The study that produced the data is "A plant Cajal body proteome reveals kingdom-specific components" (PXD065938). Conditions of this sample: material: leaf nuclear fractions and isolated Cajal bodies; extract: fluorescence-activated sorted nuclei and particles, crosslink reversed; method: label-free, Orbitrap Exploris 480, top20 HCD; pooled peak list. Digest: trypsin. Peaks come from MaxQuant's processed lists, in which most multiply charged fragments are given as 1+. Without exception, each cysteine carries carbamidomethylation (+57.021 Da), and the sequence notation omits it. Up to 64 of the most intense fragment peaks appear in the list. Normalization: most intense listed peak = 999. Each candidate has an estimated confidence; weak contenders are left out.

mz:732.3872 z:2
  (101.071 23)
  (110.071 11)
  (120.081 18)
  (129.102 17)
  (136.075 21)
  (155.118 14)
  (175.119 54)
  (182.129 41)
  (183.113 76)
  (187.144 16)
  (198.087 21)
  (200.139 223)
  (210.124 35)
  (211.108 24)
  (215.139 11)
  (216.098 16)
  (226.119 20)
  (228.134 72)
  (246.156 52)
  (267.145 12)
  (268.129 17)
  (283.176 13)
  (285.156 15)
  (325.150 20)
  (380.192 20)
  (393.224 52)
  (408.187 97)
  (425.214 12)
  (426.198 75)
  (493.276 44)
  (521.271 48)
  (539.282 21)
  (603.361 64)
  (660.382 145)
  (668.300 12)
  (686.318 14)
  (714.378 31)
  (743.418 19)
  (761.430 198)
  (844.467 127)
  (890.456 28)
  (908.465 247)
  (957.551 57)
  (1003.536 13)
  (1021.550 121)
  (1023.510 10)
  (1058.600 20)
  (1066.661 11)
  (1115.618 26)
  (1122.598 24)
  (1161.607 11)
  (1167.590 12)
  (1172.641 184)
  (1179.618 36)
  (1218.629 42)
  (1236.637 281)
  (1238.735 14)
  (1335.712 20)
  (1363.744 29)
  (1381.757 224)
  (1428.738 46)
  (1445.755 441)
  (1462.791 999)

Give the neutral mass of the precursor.
Evaluating 2 × (m/z − 1.00728) gives 1462.760 Da.

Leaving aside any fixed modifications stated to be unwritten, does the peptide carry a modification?
Yes, the peptide has oxidation on M7.

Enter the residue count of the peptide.
14 residues.

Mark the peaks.
1236.637 is y12; 908.465 is y8; 200.139 is a2; 761.430 is y7; 1172.641 is y12-CH4SO; 660.382 is y6; 844.467 is y8-CH4SO; 1021.550 is y9; 426.198 is b5-NH3; 228.134 is b2; 603.361 is y5; 957.551 is y9-CH4SO; 175.119 is y1; 246.156 is y2; 393.224 is y3; 1218.629 is b12; 1179.618 is y11; 210.124 is b2-H2O; 890.456 is y8-H2O; 1115.618 is y11-CH4SO; 211.108 is b2-NH3; 1122.598 is y10; 101.071 is a1; 198.087 is internal-GGT-H2O; 539.282 is b6-NH3; 1335.712 is y13; 1058.600 is y10-CH4SO; 325.150 is b4-NH3; 743.418 is y7-H2O; 120.081 is imm F; 268.129 is b3-NH3; 216.098 is internal-GGT; 187.144 is internal-TI-CO; 285.156 is b3; 686.318 is b7-NH3; 1003.536 is y9-H2O; 425.214 is b5-H2O; 267.145 is b3-H2O; 215.139 is internal-TI; 1161.607 is y11-H2O

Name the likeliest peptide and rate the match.
QVGGTIM[Oxidation]TGPLFAR, probability 0.99